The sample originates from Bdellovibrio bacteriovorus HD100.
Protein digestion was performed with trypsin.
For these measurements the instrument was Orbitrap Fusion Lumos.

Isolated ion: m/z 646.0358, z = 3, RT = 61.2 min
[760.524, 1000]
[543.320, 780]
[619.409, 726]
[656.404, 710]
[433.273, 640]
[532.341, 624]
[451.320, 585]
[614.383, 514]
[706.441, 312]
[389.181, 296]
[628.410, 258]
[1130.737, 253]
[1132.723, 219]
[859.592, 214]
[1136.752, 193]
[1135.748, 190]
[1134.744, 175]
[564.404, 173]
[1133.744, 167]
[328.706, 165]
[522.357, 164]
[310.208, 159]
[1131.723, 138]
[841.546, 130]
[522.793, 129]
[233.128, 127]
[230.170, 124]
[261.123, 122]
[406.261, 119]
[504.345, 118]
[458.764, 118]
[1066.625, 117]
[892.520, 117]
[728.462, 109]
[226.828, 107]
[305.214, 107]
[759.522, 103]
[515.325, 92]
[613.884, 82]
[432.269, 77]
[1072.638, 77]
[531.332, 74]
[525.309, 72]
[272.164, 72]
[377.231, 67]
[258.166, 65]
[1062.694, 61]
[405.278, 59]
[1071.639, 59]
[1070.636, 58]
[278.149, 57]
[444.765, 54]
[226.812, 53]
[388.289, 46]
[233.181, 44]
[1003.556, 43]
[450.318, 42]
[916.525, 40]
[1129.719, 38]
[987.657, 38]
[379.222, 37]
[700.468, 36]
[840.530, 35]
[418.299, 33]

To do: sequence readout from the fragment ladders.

The precursor has m/z 646.0358 and charge 3+, which gives a neutral mass of 1935.086 Da.

Stepping through the y ions from the C-terminus, beginning from water plus a proton (19.018):
y1 451.320: +432.302 = K(+304.21)
y2 522.357: +71.037 = A
y3 619.409: +97.052 = P
y4 706.441: +87.032 = S
y5 892.520: +186.079 = W
What remains between the final y ion and the whole peptide (MH+)? 1043.57 = a stretch that the mass alone does not identify

The b series goes from the N-terminus, and its starting value is a proton (1.007):
b1 406.261: +405.254 = T with the terminal +304.21
b2 543.320: +137.059 = H
b3 656.404: +113.084 = L/I
b5 916.525: +260.121 = perhaps L/I + M(+15.99), or P + Y (order unknown)

Between the cleavages of b 916.525 and y 892.520, by the precursor mass: 128.06 = Q

What the steps support is [+304.2071]-THL[260.121 Da]QWSPAK[+304.2071]; they leave the rest open. L = Leu or Ile.

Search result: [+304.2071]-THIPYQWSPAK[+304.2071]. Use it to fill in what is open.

The gap of 260.121 is PY, calculated 260.116.
Whole peptide: calculated 1935.086 Da, measured 1935.086.

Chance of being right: 0.99
Interpreted peaks: {"451.320": "y(1)", "522.357": "y(2)", "619.409": "y(3)", "310.208": "y(3)++", "706.441": "y(4)", "892.520": "y(5)", "406.261": "b(1)", "543.320": "b(2)", "272.164": "b(2)++", "656.404": "b(3)", "328.706": "b(3)++", "377.231": "b(4)++", "916.525": "b(5)", "458.764": "b(5)++", "522.793": "b(6)++", "504.345": "y(2)-H2O", "1003.556": "y(6)-NH3", "525.309": "b(2)-H2O", "515.325": "a(2)", "628.410": "a(3)", "233.128": "int PY-CO", "261.123": "int PY", "389.181": "int PYQ", "305.214": "tag ion"}